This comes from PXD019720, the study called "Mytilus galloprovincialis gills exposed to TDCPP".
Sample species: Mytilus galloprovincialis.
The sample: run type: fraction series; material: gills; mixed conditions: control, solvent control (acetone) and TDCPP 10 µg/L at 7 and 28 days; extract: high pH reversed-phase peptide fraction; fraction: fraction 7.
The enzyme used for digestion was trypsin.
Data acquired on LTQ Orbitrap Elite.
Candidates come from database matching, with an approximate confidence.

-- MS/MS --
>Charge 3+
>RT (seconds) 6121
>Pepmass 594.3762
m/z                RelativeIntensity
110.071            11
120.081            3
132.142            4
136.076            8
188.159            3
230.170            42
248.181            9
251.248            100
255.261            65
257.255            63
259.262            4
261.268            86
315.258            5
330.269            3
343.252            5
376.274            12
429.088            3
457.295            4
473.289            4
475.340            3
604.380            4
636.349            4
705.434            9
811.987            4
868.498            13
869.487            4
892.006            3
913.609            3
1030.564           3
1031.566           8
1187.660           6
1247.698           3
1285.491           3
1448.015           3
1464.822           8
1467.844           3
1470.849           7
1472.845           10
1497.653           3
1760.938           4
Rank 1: [+229.1629]-LNK[+229.1629]VYTEVK[+229.1629]
Probability correct: 90%
PTMs: a TMT 6/10/11-plex tag on the N-terminus, a TMT 6/10/11-plex tag on K3 and a TMT 6/10/11-plex tag on K9
Chemical formula: C74[13C]12H144N15[15N]3O21
Theoretical neutral mass: 1780.1067 Da
Backbone bonds with an ion: 7 of 8
Measured neutral mass: 1780.107 Da
Order taken from the database: K3-V4
Assignments: 136.076 Imm-Y; 230.170 cleaved tag; 315.258 a1; 343.252 b1; 376.274 y1; 457.295 b2; 475.340 y2; 604.380 y3; 705.434 y4; 868.498 y5; 913.609 b4